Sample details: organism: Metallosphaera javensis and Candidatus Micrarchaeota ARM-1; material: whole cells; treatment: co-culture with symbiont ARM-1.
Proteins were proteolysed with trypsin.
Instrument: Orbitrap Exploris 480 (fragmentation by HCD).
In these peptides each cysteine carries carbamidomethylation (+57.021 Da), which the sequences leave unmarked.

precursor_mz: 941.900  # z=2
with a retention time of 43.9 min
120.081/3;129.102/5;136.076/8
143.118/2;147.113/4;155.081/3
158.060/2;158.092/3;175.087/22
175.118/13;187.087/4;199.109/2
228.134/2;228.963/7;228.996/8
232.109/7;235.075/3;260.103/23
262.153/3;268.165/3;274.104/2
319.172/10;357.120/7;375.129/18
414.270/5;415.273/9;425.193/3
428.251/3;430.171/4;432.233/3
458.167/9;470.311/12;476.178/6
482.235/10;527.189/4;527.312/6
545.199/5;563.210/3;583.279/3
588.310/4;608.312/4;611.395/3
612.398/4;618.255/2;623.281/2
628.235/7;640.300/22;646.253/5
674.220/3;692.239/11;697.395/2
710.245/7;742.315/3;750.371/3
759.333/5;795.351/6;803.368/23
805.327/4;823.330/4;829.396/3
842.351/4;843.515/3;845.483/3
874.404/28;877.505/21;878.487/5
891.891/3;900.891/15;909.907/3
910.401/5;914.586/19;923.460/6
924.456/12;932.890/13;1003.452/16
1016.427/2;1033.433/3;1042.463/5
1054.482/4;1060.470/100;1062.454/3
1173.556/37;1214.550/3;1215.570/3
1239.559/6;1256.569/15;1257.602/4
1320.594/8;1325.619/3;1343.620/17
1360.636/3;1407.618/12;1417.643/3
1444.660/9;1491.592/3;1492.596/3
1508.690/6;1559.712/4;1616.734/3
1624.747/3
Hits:
  W[Oxidation]GDTSM[Oxidation]IGEAYGTYGSR (60%)
Assignments: 136.076 imm(Y); 158.092 y1-NH3; 175.087 a1; 175.118 y1; 232.109 a2; 235.075 int. SM[Oxidation]; 260.103 b2; 262.153 y2; 274.104 int. GDT; 319.172 y3; 357.120 b3-H2O; 375.129 b3; 458.167 b4-H2O; 476.178 b4; 482.235 y4; 545.199 b5-H2O; 563.210 b5; 583.279 y5; 623.281 y6-NH3; 640.300 y6; 692.239 b6-H2O; 710.245 b6; 759.333 b7-CH4SO; 803.368 y7; 805.327 b7-H2O; 823.330 b7; 874.404 y8; 909.907 precursor-CH4SO^2; 910.401 precursor-CH4SO^2 13C; 932.890 precursor-H2O^2; 1003.452 y9; 1016.427 b10-CH4SO; 1042.463 y10-H2O; 1060.470 y10; 1173.556 y11; 1320.594 y12; 1343.620 y13-CH4SO; 1407.618 y13